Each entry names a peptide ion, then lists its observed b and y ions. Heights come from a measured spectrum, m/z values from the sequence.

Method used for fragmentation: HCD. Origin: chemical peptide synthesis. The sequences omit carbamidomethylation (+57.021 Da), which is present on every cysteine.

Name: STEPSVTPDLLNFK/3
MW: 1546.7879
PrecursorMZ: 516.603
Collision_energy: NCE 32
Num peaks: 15
147.113 16 y1
189.087 19 b2
294.181 11 y2
318.130 4 b3
408.224 23 y3
423.740 100 y7++
474.263 12 y8++
521.308 23 y4
601.283 22 b6
634.392 33 y5
702.330 11 b7
749.419 36 y6
846.472 83 y7
914.410 2 b9
947.520 6 y8

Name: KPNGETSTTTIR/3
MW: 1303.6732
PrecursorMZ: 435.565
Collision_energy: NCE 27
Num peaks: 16
175.119 15 y1
226.155 8 b2
245.653 5 y4++
288.203 20 y2
296.177 4 y5++
314.158 4 b6++
340.198 3 b3
389.251 75 y3
397.219 7 b4
490.298 100 y4
526.262 45 b5
591.346 56 y5
627.310 35 b6
678.378 14 y6
714.342 24 b7
815.389 7 b8

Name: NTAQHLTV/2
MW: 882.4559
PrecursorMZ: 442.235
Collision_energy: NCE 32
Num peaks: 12
110.071 89 imm(H)
118.086 84 y1
216.098 84 b2
219.134 100 y2
287.135 11 b3
415.194 11 b4
469.277 53 y4
552.253 23 b5
597.336 12 y5
665.337 15 b6
668.373 50 y6
769.420 13 y7

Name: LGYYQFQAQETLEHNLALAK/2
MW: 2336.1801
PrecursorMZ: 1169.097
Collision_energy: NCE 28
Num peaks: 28
147.113 9 y1
218.150 34 y2
331.234 49 y3
334.176 51 b3
402.271 42 y4
497.239 14 b4
515.355 14 y5
625.298 36 b5
629.398 49 y6
766.457 59 y7
772.366 46 b6
856.952 38 y15++
895.500 57 y8
900.425 34 b7
920.981 50 y16++
971.462 32 b8
1002.513 73 y17++
1003.984 33 b17++
1008.584 38 y9
1060.526 14 b18++
1084.045 13 y18++
1109.631 75 y10
1228.563 29 b10
1238.674 51 y11
1366.733 67 y12
1437.770 100 y13
1565.828 39 y14
1712.897 28 y15

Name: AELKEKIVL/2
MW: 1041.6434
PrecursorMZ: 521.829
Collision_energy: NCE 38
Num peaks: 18
132.102 24 y1
201.087 100 b2
231.170 41 y2
314.171 14 b3
350.205 2 b6++
365.247 5 y6++
406.747 14 b7++
421.789 5 y7++
456.282 6 b8++
472.349 8 y4
486.310 2 y8++
571.309 35 b5
601.392 9 y5
699.404 23 b6
729.487 13 y6
812.488 20 b7
842.571 4 y7
911.556 2 b8

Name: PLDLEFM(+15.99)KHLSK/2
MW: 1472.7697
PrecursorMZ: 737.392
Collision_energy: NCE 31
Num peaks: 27
147.113 15 y1
211.144 36 b2
234.145 42 y2
326.171 100 b3
347.229 23 y3
439.255 20 b4
453.747 2 y7++
484.288 33 y4
518.268 3 y8++
564.281 7 b9++
568.298 24 b5
574.810 14 y9++
612.383 14 y5
620.823 14 b10++
632.324 31 y10++
664.339 16 b11++
688.866 19 y11++
715.366 10 b6
759.418 12 y6
862.401 2 b7
906.487 27 y7
990.496 7 b8
1035.529 26 y8
1148.613 16 y9
1240.639 8 b10
1263.640 33 y10
1327.672 3 b11

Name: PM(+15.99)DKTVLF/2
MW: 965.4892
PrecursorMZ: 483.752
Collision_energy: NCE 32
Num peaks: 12
166.086 100 y1
245.095 29 b2
279.170 61 y2
344.670 16 b6++
360.122 15 b3
401.212 10 b7++
488.217 34 b4
589.265 17 b5
688.333 47 b6
722.408 11 y6
801.417 15 b7
869.444 11 y7

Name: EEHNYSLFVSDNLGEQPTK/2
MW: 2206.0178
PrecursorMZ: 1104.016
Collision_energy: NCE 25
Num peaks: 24
345.213 67 y3
396.151 33 b3
473.272 18 y4
510.194 35 b4
659.336 28 y6
673.258 48 b5
760.290 15 b6
772.420 13 y7
873.374 38 b7
886.463 37 y8
974.974 100 y17++
1001.490 20 y9
1020.442 52 b8
1039.495 17 y18++
1088.522 87 y10
1119.510 55 b9
1187.590 67 y11
1334.659 85 y12
1447.743 38 y13
1534.775 98 y14
1697.838 33 y15
1734.761 23 b15
1811.881 22 y16
1862.819 27 b16

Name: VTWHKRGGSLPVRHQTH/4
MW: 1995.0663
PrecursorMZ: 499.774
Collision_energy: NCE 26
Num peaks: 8
156.077 25 y1
201.123 12 b2
491.611 12 y13+++
537.298 25 y14+++
537.971 6 b14+++
599.324 100 y15+++
614.340 25 b16+++
633.007 69 y16+++

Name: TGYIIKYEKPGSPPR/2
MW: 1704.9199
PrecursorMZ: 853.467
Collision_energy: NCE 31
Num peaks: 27
159.076 2 b2
175.119 5 y1
272.172 2 y2
322.140 100 b3
369.224 18 y3
435.224 59 b4
456.257 2 y4
513.278 4 y5
515.769 3 y9++
548.308 16 b5
579.817 21 y10++
610.331 70 y6
636.359 21 y11++
676.403 3 b6
692.901 13 y12++
738.426 34 y7
774.433 6 y13++
802.943 4 y14++
839.466 14 b7
867.468 37 y8
968.509 9 b8
1030.532 80 y9
1096.604 6 b9
1158.627 65 y10
1271.711 30 y11
1337.710 3 b12
1384.795 4 y12

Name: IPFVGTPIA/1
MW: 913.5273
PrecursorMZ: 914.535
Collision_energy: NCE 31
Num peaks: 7
211.144 69 b2
300.192 100 y3
358.213 56 b3
457.281 39 b4
514.302 31 b5
615.350 48 b6
801.451 39 y8